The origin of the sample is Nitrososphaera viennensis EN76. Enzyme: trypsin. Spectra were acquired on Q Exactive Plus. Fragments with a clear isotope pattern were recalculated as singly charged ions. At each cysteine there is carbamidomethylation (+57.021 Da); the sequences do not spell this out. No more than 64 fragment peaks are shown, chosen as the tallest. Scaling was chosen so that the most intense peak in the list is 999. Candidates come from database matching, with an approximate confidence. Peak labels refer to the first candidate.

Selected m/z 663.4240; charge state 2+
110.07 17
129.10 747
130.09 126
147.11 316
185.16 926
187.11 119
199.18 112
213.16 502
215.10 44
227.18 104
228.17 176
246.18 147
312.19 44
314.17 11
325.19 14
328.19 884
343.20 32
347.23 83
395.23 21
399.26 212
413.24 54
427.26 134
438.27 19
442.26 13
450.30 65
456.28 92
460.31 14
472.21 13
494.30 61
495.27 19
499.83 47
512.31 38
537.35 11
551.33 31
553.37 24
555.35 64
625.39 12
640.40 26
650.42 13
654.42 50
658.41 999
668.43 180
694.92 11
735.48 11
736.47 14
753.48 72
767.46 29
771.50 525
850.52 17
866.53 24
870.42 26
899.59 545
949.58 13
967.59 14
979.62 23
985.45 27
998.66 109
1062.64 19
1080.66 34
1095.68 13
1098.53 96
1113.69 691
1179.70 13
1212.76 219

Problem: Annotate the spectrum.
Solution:
| m/z | ion |
|---|---|
| 658.41 | y6+ |
| 185.16 | a2+ |
| 328.19 | b3+ |
| 129.10 | y1-H2O+ |
| 1113.69 | y10+ |
| 899.59 | y8+ |
| 771.50 | y7+ |
| 213.16 | b2+ |
| 147.11 | y1+ |
| 1212.76 | y11+ |
| 399.26 | a4+ |
| 668.43 | b6+ |
| 228.17 | y2-H2O+ |
| 246.18 | y2+ |
| 427.26 | b4+ |
| 130.09 | y1-NH3+ |
| 187.11 | int VD-CO |
| 998.66 | y9+ |
| 456.28 | int DVKI |
| 347.23 | y3+ |
| 753.48 | y7-H2O+ |
| 450.30 | y8++ |
| 555.35 | b5+ |
| 413.24 | int PTLT |
| 654.42 | parent-H2O++ |
| 499.83 | y9++ |
| 312.19 | int IPT |
| 215.10 | int VD |
| 512.31 | int PTLTV |
| 1080.66 | b10+ |
| 343.20 | int DVK |
| 640.40 | y6-H2O+ |
| 979.62 | b9+ |
| 460.31 | y4+ |
| 1095.68 | y10-H2O+ |
| 442.26 | int VDVK |
| 650.42 | b6-H2O+ |
| 314.17 | int VDV |

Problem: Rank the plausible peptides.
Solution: IVDVKIPTLTVK, 0.99

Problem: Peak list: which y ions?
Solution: y1, y2, y3, y4, y6, y7, y8, y9, y10 and y11.

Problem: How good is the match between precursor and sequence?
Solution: The calculated m/z equals 663.4238; accordingly, the error equals +0.3 ppm.

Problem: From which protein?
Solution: A-type ATP synthase subunit D (atpD, A0A060HTX6), residues 98 to 109.